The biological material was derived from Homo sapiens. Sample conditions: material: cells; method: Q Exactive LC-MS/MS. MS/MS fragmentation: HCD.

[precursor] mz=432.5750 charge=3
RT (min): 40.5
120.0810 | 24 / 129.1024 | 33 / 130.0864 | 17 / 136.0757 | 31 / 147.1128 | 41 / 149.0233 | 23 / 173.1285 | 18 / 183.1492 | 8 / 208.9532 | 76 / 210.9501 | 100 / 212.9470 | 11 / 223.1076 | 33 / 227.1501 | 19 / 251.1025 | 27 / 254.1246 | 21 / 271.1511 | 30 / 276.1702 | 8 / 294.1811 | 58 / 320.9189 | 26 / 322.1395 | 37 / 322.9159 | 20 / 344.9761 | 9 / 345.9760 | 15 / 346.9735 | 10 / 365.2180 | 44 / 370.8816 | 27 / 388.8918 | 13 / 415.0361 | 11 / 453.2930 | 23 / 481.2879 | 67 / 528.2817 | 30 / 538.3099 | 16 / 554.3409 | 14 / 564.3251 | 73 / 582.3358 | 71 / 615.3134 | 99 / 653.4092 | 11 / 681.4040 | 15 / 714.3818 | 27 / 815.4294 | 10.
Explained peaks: Imm-F 120.0810 | y1-H2O 129.1024 | y1-NH3 130.0864 | Imm-Y 136.0757 | y1 147.1128 | int(SY-CO) 223.1076 | int(SY) 251.1025 | b2-NH3 254.1246 | b2 271.1511 | y2-H2O 276.1702 | y2 294.1811 | int(SYA) 322.1395 | y3 365.2180 | a4 453.2930 | b4 481.2879 | y4 528.2817 | a5 554.3409 | b5-H2O 564.3251 | b5 582.3358 | y5 615.3134 | a6 653.4092 | b6 681.4040 | y6 714.3818 | y7 815.4294
Top candidate: NRPITVSYAFK [0.99]
Elemental formula: C60H94N16O16; Calculated mass: 1294.7034 Da; Mass error: -0.2 ppm; Matched intensity: 68%; Cleavages seen: 8 of 10; From protein: Splicing factor 3B subunit 4 (SF3B4, Q15427); Residues the ladder does not order: N1-R2, P3-I4